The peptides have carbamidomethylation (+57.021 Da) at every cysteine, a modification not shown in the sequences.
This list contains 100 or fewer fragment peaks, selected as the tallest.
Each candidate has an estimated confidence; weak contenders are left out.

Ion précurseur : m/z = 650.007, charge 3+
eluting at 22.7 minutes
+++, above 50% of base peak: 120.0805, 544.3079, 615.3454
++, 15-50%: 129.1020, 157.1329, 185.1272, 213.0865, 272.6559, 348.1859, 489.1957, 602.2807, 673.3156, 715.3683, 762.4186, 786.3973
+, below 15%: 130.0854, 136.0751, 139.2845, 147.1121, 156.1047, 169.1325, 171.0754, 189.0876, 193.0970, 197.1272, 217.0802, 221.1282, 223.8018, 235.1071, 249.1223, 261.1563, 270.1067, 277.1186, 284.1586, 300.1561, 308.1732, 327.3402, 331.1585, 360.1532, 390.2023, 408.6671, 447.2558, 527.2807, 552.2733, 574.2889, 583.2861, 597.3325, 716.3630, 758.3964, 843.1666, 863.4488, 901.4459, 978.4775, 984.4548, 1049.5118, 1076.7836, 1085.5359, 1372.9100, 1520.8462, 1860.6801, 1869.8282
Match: LAPDFEILADTFAPVSNK
Match confidence: very high
Calculated mass: 1946.9989 Da
Backbone bonds with an ion: 13 of 17
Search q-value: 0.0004
Protein match: Protein disulfide-isomerase 1 (pdi1, Q86IA3)
Protein positions: 57-74
Observed mass: 1946.999 Da
Residues the ladder does not order: L1-A2, P3-E6
Fragment ions: Imm-F 120.0805; y1-H2O 129.1020; y1-NH3 130.0854; y1 147.1121; a2 157.1329; internal-PV-CO 169.1325; b2 185.1272; internal-DT-CO 189.0876; internal-PV 197.1272; internal-PD 213.0865; internal-DT 217.0802; internal-TF-CO 221.1282; internal-TF 249.1223; y2 261.1563; y5 2+ 272.6559; internal-FE 277.1186; internal-PVS 284.1586; internal-LAD 300.1561; y6 2+ 308.1732; y3-NH3 331.1585; y3 348.1859; internal-PDF 360.1532; internal-FEI 390.2023; y4 447.2558; internal-PDFE 489.1957; y5-NH3 527.2807; y5 544.3079; y6-H2O 597.3325; internal-PDFEI 602.2807; y6 615.3454; b6 673.3156; y7 762.4186; b7 786.3973; y8 863.4488; y9 978.4775; y10 1049.5118; b10 1085.5359

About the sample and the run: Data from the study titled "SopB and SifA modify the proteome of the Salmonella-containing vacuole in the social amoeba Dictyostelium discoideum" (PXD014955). The study covers Dictyostelium discoideum and Salmonella enterica subsp. enterica serovar Typhimurium str. 14028S. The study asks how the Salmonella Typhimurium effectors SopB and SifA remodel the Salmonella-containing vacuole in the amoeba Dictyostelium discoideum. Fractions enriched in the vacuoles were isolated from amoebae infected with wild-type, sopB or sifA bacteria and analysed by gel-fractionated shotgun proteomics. Recorded for this sample: fraction: gel slice 3. Cleaved with trypsin. Instrument = Q Exactive; fragmentation = HCD.